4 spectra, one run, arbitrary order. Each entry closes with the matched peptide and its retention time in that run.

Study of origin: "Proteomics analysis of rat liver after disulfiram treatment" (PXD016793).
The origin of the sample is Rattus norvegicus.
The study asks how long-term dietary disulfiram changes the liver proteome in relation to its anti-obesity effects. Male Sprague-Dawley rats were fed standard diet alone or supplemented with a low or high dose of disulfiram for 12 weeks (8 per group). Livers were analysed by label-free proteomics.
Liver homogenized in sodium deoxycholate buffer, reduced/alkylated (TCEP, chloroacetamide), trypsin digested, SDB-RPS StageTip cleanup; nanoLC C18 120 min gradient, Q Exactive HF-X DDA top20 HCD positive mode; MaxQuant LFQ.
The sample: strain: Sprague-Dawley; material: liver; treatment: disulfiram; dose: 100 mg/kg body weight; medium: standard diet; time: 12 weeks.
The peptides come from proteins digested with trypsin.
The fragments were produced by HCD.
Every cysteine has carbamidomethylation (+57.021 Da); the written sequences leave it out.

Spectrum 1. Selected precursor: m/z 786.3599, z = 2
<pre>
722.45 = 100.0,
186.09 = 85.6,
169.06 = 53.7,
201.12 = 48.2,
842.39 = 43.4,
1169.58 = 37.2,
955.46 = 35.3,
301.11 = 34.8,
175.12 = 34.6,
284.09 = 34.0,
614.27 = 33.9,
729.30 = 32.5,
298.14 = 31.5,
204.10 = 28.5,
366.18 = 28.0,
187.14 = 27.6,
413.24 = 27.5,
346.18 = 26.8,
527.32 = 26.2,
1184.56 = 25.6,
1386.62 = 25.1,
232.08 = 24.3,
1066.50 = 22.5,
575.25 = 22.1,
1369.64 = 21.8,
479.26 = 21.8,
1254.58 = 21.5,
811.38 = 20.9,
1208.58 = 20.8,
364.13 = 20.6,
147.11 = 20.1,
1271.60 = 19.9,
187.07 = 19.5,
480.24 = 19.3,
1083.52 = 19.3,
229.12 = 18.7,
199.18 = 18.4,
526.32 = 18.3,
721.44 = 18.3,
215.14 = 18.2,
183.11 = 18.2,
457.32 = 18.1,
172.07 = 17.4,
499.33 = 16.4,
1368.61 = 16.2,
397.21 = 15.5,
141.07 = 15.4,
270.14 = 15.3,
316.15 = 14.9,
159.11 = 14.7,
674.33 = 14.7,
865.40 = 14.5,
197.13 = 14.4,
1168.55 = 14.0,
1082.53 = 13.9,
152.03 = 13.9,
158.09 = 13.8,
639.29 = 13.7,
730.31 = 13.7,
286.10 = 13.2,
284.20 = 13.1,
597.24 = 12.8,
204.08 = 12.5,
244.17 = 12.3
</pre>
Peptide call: GQDSTQLLDHLCAN
Chance of being right: 0.99
Matched peaks:
<pre>
722.45 = 100.0 [unknown],
186.09 = 85.6 [b2],
169.06 = 53.7 [b2-NH3],
201.12 = 48.2 [unknown],
842.39 = 43.4 [y7],
1169.58 = 37.2 [unknown],
955.46 = 35.3 [y8],
301.11 = 34.8 [b3],
175.12 = 34.6 [unknown],
284.09 = 34.0 [b3-NH3],
614.27 = 33.9 [y5],
729.30 = 32.5 [y6],
298.14 = 31.5 [unknown],
204.10 = 28.5 [y2],
366.18 = 28.0 [int LDH],
187.14 = 27.6 [unknown],
413.24 = 27.5 [unknown],
346.18 = 26.8 [unknown],
527.32 = 26.2 [unknown],
1184.56 = 25.6 [y10],
1386.62 = 25.1 [y12],
232.08 = 24.3 [unknown],
1066.50 = 22.5 [y9-NH3],
575.25 = 22.1 [unknown],
1369.64 = 21.8 [unknown],
479.26 = 21.8 [int LLDH],
1254.58 = 21.5 [y11-NH3],
811.38 = 20.9 [unknown],
1208.58 = 20.8 [b11],
364.13 = 20.6 [y3],
147.11 = 20.1 [unknown],
1271.60 = 19.9 [y11],
187.07 = 19.5 [y2-NH3],
480.24 = 19.3 [unknown],
1083.52 = 19.3 [y9],
229.12 = 18.7 [unknown],
199.18 = 18.4 [unknown],
526.32 = 18.3 [unknown],
721.44 = 18.3 [unknown],
215.14 = 18.2 [unknown],
183.11 = 18.2 [unknown],
457.32 = 18.1 [unknown],
172.07 = 17.4 [unknown],
499.33 = 16.4 [unknown],
1368.61 = 16.2 [b12],
397.21 = 15.5 [unknown],
141.07 = 15.4 [unknown],
270.14 = 15.3 [unknown],
316.15 = 14.9 [unknown],
159.11 = 14.7 [unknown],
674.33 = 14.7 [unknown],
865.40 = 14.5 [unknown],
197.13 = 14.4 [unknown],
1168.55 = 14.0 [unknown],
1082.53 = 13.9 [unknown],
152.03 = 13.9 [unknown],
158.09 = 13.8 [a2],
639.29 = 13.7 [unknown],
730.31 = 13.7 [unknown],
286.10 = 13.2 [unknown],
284.20 = 13.1 [unknown],
597.24 = 12.8 [y5-NH3],
204.08 = 12.5 [unknown],
244.17 = 12.3 [unknown]
</pre>
Eluted at 90.4 min

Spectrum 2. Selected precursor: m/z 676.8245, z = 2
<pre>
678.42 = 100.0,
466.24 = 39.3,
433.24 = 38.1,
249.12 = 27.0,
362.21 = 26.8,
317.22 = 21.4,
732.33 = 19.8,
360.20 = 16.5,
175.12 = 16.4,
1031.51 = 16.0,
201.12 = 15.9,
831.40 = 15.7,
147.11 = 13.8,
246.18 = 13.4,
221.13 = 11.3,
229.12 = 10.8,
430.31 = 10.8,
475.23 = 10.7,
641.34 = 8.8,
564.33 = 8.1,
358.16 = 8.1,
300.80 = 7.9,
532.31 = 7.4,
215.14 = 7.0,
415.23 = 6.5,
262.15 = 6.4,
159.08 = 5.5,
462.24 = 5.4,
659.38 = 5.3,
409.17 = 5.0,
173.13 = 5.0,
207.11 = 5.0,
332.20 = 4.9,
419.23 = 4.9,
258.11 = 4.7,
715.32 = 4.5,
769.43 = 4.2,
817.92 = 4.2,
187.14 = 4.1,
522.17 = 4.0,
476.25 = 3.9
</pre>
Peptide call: TGYSLVQEN(+0.98)GQR
Chance of being right: 0.98
Matched peaks:
<pre>
678.42 = 100.0 [unknown],
466.24 = 39.3 [unknown],
433.24 = 38.1 [unknown],
249.12 = 27.0 [unknown],
362.21 = 26.8 [unknown],
317.22 = 21.4 [unknown],
732.33 = 19.8 [y6],
360.20 = 16.5 [y3],
175.12 = 16.4 [y1],
1031.51 = 16.0 [y9],
201.12 = 15.9 [unknown],
831.40 = 15.7 [y7],
147.11 = 13.8 [unknown],
246.18 = 13.4 [unknown],
221.13 = 11.3 [unknown],
229.12 = 10.8 [unknown],
430.31 = 10.8 [unknown],
475.23 = 10.7 [y4],
641.34 = 8.8 [unknown],
564.33 = 8.1 [unknown],
358.16 = 8.1 [unknown],
300.80 = 7.9 [unknown],
532.31 = 7.4 [unknown],
215.14 = 7.0 [unknown],
415.23 = 6.5 [unknown],
262.15 = 6.4 [unknown],
159.08 = 5.5 [b2],
462.24 = 5.4 [unknown],
659.38 = 5.3 [unknown],
409.17 = 5.0 [b4],
173.13 = 5.0 [unknown],
207.11 = 5.0 [unknown],
332.20 = 4.9 [unknown],
419.23 = 4.9 [unknown],
258.11 = 4.7 [unknown],
715.32 = 4.5 [unknown],
769.43 = 4.2 [unknown],
817.92 = 4.2 [unknown],
187.14 = 4.1 [unknown],
522.17 = 4.0 [unknown],
476.25 = 3.9 [unknown]
</pre>
Eluted at 58.5 min

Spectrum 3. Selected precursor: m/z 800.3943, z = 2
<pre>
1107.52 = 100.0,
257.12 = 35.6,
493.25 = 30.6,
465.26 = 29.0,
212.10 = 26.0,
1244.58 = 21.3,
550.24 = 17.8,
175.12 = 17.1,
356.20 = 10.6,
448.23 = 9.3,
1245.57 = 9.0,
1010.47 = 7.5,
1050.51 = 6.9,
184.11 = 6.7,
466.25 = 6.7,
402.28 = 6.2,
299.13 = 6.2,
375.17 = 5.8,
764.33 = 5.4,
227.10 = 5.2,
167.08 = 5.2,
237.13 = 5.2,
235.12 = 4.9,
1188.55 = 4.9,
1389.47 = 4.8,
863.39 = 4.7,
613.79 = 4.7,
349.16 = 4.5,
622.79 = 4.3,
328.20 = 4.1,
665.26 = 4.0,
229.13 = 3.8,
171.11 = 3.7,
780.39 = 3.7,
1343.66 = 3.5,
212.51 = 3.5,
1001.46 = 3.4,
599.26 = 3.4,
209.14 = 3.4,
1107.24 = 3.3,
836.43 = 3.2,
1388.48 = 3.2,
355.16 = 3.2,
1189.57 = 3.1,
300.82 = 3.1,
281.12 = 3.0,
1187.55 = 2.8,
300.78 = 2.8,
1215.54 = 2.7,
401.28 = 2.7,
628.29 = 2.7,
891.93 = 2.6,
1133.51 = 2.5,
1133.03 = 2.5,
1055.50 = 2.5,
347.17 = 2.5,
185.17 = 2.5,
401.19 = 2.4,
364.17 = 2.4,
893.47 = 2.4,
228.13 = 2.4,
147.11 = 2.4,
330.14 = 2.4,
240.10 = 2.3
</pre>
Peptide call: GAQVHPFVVDCSQR
Chance of being right: 0.90
Matched peaks:
<pre>
1107.52 = 100.0 [y9],
257.12 = 35.6 [b3],
493.25 = 30.6 [b5],
465.26 = 29.0 [a5],
212.10 = 26.0 [unknown],
1244.58 = 21.3 [y10],
550.24 = 17.8 [y4],
175.12 = 17.1 [y1],
356.20 = 10.6 [b4],
448.23 = 9.3 [unknown],
1245.57 = 9.0 [unknown],
1010.47 = 7.5 [y8],
1050.51 = 6.9 [unknown],
184.11 = 6.7 [unknown],
466.25 = 6.7 [unknown],
402.28 = 6.2 [unknown],
299.13 = 6.2 [unknown],
375.17 = 5.8 [unknown],
764.33 = 5.4 [y6],
227.10 = 5.2 [unknown],
167.08 = 5.2 [unknown],
237.13 = 5.2 [int VH],
235.12 = 4.9 [int HP],
1188.55 = 4.9 [unknown],
1389.47 = 4.8 [unknown],
863.39 = 4.7 [y7],
613.79 = 4.7 [y10-H2O²⁺],
349.16 = 4.5 [unknown],
622.79 = 4.3 [y10²⁺],
328.20 = 4.1 [a4],
665.26 = 4.0 [y5],
229.13 = 3.8 [a3],
171.11 = 3.7 [unknown],
780.39 = 3.7 [unknown],
1343.66 = 3.5 [y11],
212.51 = 3.5 [unknown],
1001.46 = 3.4 [unknown],
599.26 = 3.4 [unknown],
209.14 = 3.4 [int VH-CO],
1107.24 = 3.3 [unknown],
836.43 = 3.2 [b8],
1388.48 = 3.2 [unknown],
355.16 = 3.2 [unknown],
1189.57 = 3.1 [unknown],
300.82 = 3.1 [unknown],
281.12 = 3.0 [unknown],
1187.55 = 2.8 [unknown],
300.78 = 2.8 [unknown],
1215.54 = 2.7 [unknown],
401.28 = 2.7 [unknown],
628.29 = 2.7 [unknown],
891.93 = 2.6 [unknown],
1133.51 = 2.5 [unknown],
1133.03 = 2.5 [unknown],
1055.50 = 2.5 [unknown],
347.17 = 2.5 [unknown],
185.17 = 2.5 [unknown],
401.19 = 2.4 [unknown],
364.17 = 2.4 [unknown],
893.47 = 2.4 [unknown],
228.13 = 2.4 [int QV],
147.11 = 2.4 [unknown],
330.14 = 2.4 [unknown],
240.10 = 2.3 [b3-NH3]
</pre>
Eluted at 77.7 min

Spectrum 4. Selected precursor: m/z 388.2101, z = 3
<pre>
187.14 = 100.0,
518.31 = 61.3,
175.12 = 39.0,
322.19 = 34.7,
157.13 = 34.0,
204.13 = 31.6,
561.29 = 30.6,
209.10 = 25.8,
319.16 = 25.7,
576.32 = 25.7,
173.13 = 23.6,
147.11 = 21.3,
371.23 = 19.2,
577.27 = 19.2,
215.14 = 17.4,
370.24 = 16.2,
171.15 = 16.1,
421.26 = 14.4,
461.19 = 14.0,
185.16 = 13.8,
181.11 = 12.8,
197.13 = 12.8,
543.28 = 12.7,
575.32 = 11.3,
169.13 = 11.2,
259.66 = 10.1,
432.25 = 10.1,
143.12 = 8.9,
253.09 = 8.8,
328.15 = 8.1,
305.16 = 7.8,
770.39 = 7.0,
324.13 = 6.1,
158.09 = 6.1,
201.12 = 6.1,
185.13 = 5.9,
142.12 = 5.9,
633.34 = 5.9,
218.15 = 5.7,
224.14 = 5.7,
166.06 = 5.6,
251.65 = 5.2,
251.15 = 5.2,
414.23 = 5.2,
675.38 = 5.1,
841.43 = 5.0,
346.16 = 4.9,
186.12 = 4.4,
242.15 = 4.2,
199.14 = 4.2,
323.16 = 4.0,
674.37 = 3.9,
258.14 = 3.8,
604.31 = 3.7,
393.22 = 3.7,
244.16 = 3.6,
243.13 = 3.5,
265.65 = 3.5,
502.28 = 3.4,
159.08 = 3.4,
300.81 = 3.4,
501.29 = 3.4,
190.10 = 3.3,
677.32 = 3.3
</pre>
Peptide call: ALHAHDPVFR
Chance of being right: 0.99
Matched peaks:
<pre>
187.14 = 100.0 [unknown],
518.31 = 61.3 [y4],
175.12 = 39.0 [y1],
322.19 = 34.7 [b3],
157.13 = 34.0 [a2],
204.13 = 31.6 [unknown],
561.29 = 30.6 [unknown],
209.10 = 25.8 [unknown],
319.16 = 25.7 [unknown],
576.32 = 25.7 [unknown],
173.13 = 23.6 [unknown],
147.11 = 21.3 [unknown],
371.23 = 19.2 [unknown],
577.27 = 19.2 [unknown],
215.14 = 17.4 [unknown],
370.24 = 16.2 [unknown],
171.15 = 16.1 [unknown],
421.26 = 14.4 [y3],
461.19 = 14.0 [int HAHD],
185.16 = 13.8 [unknown],
181.11 = 12.8 [unknown],
197.13 = 12.8 [unknown],
543.28 = 12.7 [unknown],
575.32 = 11.3 [unknown],
169.13 = 11.2 [unknown],
259.66 = 10.1 [y4²⁺],
432.25 = 10.1 [unknown],
143.12 = 8.9 [unknown],
253.09 = 8.8 [unknown],
328.15 = 8.1 [unknown],
305.16 = 7.8 [y2-NH3],
770.39 = 7.0 [y6],
324.13 = 6.1 [int AHD],
158.09 = 6.1 [y1-NH3],
201.12 = 6.1 [unknown],
185.13 = 5.9 [b2],
142.12 = 5.9 [unknown],
633.34 = 5.9 [y5],
218.15 = 5.7 [unknown],
224.14 = 5.7 [unknown],
166.06 = 5.6 [unknown],
251.65 = 5.2 [unknown],
251.15 = 5.2 [unknown],
414.23 = 5.2 [unknown],
675.38 = 5.1 [unknown],
841.43 = 5.0 [b8],
346.16 = 4.9 [int HAH],
186.12 = 4.4 [unknown],
242.15 = 4.2 [unknown],
199.14 = 4.2 [unknown],
323.16 = 4.0 [b6²⁺],
674.37 = 3.9 [unknown],
258.14 = 3.8 [unknown],
604.31 = 3.7 [unknown],
393.22 = 3.7 [b4],
244.16 = 3.6 [unknown],
243.13 = 3.5 [unknown],
265.65 = 3.5 [b5²⁺],
502.28 = 3.4 [unknown],
159.08 = 3.4 [unknown],
300.81 = 3.4 [unknown],
501.29 = 3.4 [y4-NH3],
190.10 = 3.3 [unknown],
677.32 = 3.3 [unknown]
</pre>
Eluted at 42.3 min